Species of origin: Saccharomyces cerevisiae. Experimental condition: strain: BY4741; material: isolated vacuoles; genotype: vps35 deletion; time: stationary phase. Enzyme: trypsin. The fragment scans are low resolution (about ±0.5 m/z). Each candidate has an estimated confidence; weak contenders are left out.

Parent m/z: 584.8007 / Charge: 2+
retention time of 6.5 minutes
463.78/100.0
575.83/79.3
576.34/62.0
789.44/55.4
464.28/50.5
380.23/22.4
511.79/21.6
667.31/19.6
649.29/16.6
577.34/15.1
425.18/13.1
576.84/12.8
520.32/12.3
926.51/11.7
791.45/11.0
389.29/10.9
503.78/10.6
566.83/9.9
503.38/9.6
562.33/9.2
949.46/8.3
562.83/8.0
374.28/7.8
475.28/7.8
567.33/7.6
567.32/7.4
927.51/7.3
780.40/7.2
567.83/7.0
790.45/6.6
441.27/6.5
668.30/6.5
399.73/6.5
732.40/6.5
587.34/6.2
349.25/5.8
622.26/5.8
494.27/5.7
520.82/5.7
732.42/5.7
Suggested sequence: ELHGDDIGK[+57.0215]K
Confidence in the match: fair, 70%
Lower-ranked matches: none of these (speculative, 30%)
Observed mass: 1167.587 Da
Interpreted peaks:
463.78 → y8++
575.83 → p-H2O++
789.44 → y7
380.23 → b3
667.31 → b6
649.29 → b6-H2O
520.32 → y9++
926.51 → y8
389.29 → y3
927.51 → y8 iso1
780.40 → b7
790.45 → y7 iso1
668.30 → b6 iso1
732.40 → y6